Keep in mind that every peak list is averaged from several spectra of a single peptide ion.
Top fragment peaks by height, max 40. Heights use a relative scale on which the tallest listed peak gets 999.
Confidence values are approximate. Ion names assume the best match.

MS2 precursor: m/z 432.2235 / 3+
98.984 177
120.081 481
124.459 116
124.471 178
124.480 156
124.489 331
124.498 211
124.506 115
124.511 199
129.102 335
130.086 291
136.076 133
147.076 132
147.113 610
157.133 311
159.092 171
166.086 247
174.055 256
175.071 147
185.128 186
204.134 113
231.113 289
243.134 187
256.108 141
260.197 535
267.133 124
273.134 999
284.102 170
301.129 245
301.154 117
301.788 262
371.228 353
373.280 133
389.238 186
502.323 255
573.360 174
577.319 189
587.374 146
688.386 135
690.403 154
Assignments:
y1-H2O: 129.102
y1-NH3: 130.086
y1: 147.113
y5: 577.319
y6: 690.403
First choice: DAIMSSLSITEK
Estimated probability: 90%
PTMs: none; Elemental formula: C54H95N13O21S

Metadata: The biological source of the sample is Escherichia coli. Peptides were fragmented with HCD.